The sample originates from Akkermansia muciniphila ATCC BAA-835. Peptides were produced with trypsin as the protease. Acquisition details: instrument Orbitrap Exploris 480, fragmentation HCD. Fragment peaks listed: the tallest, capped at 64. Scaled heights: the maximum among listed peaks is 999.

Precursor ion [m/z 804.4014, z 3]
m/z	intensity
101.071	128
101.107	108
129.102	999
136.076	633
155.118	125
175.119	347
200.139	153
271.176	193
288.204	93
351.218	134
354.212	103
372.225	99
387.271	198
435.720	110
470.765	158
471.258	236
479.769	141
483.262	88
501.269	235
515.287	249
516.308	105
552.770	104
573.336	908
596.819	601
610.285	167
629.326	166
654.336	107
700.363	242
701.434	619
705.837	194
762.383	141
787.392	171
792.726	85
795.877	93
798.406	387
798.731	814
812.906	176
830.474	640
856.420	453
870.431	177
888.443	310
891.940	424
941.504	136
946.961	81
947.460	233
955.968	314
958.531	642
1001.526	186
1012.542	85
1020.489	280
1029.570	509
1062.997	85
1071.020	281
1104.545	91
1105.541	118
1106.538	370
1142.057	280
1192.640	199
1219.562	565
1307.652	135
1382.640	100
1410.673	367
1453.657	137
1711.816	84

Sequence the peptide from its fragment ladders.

The precursor ion at m/z 804.4014 carries charge 3+, so its neutral mass is 2410.182 Da.

y-ion ladder, read starting at the C-terminus, from H2O plus a proton (19.018):
y1 175.119: +156.101 = R
y2 288.204: +113.085 = L/I
y3 387.271: +99.067 = V
y4 516.308: +129.037 = E
y5 573.336: +57.028 = G
y6 701.434: +128.098 = K
y7 830.474: +129.040 = E
y8 958.531: +128.057 = Q
y9 1029.570: +71.039 = A
y10 1192.640: +163.070 = Y
y11 1307.652: +115.012 = D
y12 1410.673: +103.021 = C
From the last y ion to the intact peptide (MH+): 1000.52 = a gap, left open

b ladder from the N-terminus, baseline proton = 1.007:
b2 200.139: +199.132 = a gap that fits A + K (order open)
b3 271.176: +71.037 = A
b4 372.225: +101.049 = T
b5 501.269: +129.044 = E
b6 629.326: +128.057 = Q
b7 700.363: +71.037 = A
b8 787.392: +87.029 = S
b9 888.443: +101.051 = T
b10 1001.526: +113.083 = L/I
b11 1104.545: +103.019 = C
b12 1219.562: +115.017 = D
b13 1382.640: +163.078 = Y

Together the steps give <199.132>ATEQASTLCDYAQEKGEVLR, with each open stretch written as its mass. L = Leu or Ile.

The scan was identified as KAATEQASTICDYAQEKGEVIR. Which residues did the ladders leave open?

Gap 199.132 -> KA (199.132)
The whole peptide comes to 2410.180 Da, against 2410.182 measured.

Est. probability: 0.99
Peak identities: 101.07 [imm. Q]; 101.11 [a1]; 136.08 [imm. Y]; 175.12 [y1]; 200.14 [b2]; 271.18 [b3]; 288.20 [y2]; 351.22 [y6²⁺]; 354.21 [b4-H2O]; 372.23 [b4]; 387.27 [y3]; 435.72 [b9-H2O²⁺]; 470.77 [y8-H2O²⁺]; 471.26 [y8-NH3²⁺]; 479.77 [y8²⁺]; 483.26 [b5-H2O]; 501.27 [b5]; 515.29 [y9²⁺]; 516.31 [y4]; 552.77 [b11²⁺]; 573.34 [y5]; 596.82 [y10²⁺]; 610.29 [b12²⁺]; 629.33 [b6]; 654.34 [y11²⁺]; 700.36 [b7]; 701.43 [y6]; 705.84 [y12²⁺]; 762.38 [y13²⁺]; 787.39 [b8]; 798.41 [parent-H2O³⁺]; 798.73 [parent-NH3³⁺]; 812.91 [y14²⁺]; 830.47 [y7]; 856.42 [y15²⁺]; 870.43 [b9-H2O]; 888.44 [b9]; 891.94 [y16²⁺]; 941.50 [y8-NH3]; 946.96 [y17-H2O²⁺]; 947.46 [y17-NH3²⁺]; 955.97 [y17²⁺]; 958.53 [y8]; 1001.53 [b10]; 1012.54 [y9-NH3]; 1020.49 [y18²⁺]; 1029.57 [y9]; 1071.02 [y19²⁺]; 1104.55 [b11]; 1105.54 [b11 13C]; 1106.54 [y20²⁺]; 1142.06 [y21²⁺]; 1192.64 [y10]; 1219.56 [b12]; 1307.65 [y11]; 1382.64 [b13]; 1410.67 [y12]; 1453.66 [b14]; 1711.82 [y15]